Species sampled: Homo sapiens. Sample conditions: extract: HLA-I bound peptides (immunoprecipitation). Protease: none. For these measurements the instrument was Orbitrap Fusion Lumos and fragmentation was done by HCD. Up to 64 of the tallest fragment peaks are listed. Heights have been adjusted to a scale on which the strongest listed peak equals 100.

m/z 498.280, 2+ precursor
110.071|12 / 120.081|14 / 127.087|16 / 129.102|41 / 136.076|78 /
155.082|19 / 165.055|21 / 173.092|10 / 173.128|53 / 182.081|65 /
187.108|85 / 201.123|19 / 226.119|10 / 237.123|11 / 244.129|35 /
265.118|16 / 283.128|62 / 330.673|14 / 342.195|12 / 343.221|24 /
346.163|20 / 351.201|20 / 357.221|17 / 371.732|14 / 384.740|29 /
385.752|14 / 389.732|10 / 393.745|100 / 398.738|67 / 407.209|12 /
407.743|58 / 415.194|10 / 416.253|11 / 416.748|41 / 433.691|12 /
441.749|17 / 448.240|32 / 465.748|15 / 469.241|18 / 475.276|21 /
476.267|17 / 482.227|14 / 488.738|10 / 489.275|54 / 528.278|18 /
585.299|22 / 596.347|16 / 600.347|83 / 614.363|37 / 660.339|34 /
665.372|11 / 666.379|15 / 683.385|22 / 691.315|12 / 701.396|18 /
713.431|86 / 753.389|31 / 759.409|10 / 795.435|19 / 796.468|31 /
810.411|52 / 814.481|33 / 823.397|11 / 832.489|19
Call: TVRKDLTY (likely); else KVRTDITY (unlikely); else VTTRAALTY (unlikely)
Measured neutral mass: 994.545 Da
Peak identities, taking the likeliest candidate: 182.081 [y1 +Y], 283.128 [y2 +T], 795.435 [y6], 201.123 [b2 +TV], 357.221 [b3 +R], 600.347 [b5 +KD], 713.431 [b6 +L], 814.481 [b7 +T], 407.743 [b7++], 265.118 [y2-H2O], 796.468 [b7-H2O], 398.738 [b7-H2O++], 173.128 [a2], 489.275 [precursor-H2O++], 244.129 [KD internal], 136.076 [Y immonium]